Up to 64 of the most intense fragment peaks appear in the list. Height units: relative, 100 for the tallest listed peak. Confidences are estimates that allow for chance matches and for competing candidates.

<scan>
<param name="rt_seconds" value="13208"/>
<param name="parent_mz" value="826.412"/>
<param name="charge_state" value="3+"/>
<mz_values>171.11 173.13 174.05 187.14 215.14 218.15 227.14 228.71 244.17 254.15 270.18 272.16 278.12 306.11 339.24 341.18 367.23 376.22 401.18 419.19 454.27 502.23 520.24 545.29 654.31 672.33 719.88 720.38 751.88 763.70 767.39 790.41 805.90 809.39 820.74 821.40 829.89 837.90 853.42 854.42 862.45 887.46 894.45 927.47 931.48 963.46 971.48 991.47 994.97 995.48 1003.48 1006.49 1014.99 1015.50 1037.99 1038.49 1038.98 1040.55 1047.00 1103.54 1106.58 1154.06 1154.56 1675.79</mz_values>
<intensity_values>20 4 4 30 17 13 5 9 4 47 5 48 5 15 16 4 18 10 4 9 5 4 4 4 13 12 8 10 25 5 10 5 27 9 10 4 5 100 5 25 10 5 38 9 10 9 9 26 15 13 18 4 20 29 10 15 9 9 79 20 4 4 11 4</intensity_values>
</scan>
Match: GLTLSW[+31.9898]IGDGNNILHSIMM[+15.9949]SAAK (tentative, 55%); or GLTLSW[+31.9898]IGDGNNILHSIM[+15.9949]MSAAK (doubtful, 35%)
The doubt is over which residue is modified.
Protein match: Ornithine transcarbamylase, mitochondrial (Otc, P11725)
Residues: 188-210
Organism: Mus musculus
Measured neutral mass: 2476.214 Da
What each peak is, taking the likeliest candidate: {"218.15": "y2", "376.22": "y4", "767.39": "y7", "854.42": "y8", "991.47": "y9", "751.88": "y14 2+", "809.39": "y15 2+", "837.90": "y16 2+", "894.45": "y17 2+", "1003.48": "y18 2+", "1047.00": "y19 2+", "1103.54": "y20 2+", "1154.06": "y21 2+", "171.11": "b2", "272.16": "b3", "790.41": "y8-CH4SO", "419.19": "y8-NH3 2+", "927.47": "y9-CH4SO", "719.88": "y14-CH4SO 2+", "805.90": "y16-CH4SO 2+", "862.45": "y17-CH4SO 2+", "971.48": "y18-CH4SO 2+", "994.97": "y18-NH3 2+", "1037.99": "y19-H2O 2+", "1038.49": "y19-NH3 2+", "254.15": "b3-H2O", "367.23": "b4-H2O", "454.27": "b5-H2O", "672.33": "b6-H2O", "244.17": "a3", "820.74": "precursor-NH3 3+", "187.14": "int. LT-CO", "215.14": "int. LT", "278.12": "int. SW[+31.9898]-CO", "306.11": "int. SW[+31.9898]", "520.24": "int. TLSW[+31.9898]"}

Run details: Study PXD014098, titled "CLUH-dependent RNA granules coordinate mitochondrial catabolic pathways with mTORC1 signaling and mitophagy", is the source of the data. The sample was obtained from Mus musculus. Conditions of this sample: material: primary hepatocytes; genotype: liver-specific Cluh knockout. Enzyme: trypsin. Mass spectrometer Q Exactive, fragmentation HCD.